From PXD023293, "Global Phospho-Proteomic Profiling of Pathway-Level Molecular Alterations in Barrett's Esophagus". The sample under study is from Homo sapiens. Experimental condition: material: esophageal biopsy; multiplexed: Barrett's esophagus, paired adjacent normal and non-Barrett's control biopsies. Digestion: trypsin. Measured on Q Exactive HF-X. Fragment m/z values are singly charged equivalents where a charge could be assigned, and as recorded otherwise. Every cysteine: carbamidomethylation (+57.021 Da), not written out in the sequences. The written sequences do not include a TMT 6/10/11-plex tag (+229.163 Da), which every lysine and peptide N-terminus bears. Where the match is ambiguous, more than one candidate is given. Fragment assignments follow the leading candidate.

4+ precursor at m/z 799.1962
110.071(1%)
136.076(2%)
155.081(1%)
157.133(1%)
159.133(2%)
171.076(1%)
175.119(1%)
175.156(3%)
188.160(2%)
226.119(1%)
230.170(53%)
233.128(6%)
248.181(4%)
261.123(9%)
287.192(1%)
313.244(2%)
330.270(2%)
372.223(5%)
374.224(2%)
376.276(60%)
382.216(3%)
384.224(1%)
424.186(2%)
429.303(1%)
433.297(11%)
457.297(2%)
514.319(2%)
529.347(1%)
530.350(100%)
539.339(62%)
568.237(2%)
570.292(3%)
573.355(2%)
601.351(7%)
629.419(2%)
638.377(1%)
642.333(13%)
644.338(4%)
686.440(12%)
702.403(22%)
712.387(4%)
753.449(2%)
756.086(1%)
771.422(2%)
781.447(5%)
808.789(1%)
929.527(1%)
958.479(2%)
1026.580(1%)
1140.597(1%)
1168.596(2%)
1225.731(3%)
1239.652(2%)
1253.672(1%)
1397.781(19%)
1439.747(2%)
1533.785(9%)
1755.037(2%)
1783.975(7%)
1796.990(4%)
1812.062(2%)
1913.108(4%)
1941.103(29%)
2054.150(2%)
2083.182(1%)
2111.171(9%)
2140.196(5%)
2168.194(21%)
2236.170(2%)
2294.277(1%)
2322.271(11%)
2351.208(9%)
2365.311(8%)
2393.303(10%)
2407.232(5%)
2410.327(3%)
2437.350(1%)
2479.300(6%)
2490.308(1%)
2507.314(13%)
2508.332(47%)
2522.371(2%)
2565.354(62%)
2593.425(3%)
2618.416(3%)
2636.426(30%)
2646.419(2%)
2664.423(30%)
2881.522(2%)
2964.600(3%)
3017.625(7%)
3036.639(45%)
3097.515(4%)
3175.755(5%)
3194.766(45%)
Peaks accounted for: y1 376.276 | y2 433.297 | y3 530.350 | y4 629.419 | y5 686.440 | y8 929.527 | y9 1026.580 | y12 1253.672 | y14 1439.747 | y15 1796.990 | y21 2593.425 | b1 287.192 | b3 457.297 | b4 514.319 | b5 601.351 | b7 771.422 | b9 1225.731 | b11 1397.781 | b12 1755.037 | b13 1812.062 | b14 1941.103 | b15 2054.150 | b16 2111.171 | b17 2168.194 | b19 2322.271 | b20 2393.303 | b21 2508.332 | b22 2565.354 | b23 2664.423 | b21-18 2490.308 | b23-18 2646.419 | a3 429.303 | a5 573.355 | a14 1913.108 | a16 2083.182 | a17 2140.196 | a19 2294.277 | a20 2365.311 | a23 2636.426 | int GP 155.081 | int P[Oxidation]G 171.076 | int PGA 226.119 | whole tag 230.170
Top candidate: GGLGSP[Oxidation]GPKGDKGEP[Oxidation]GGPGADGVPGK - more likely than not, 75%
Observed mass: 3192.756 Da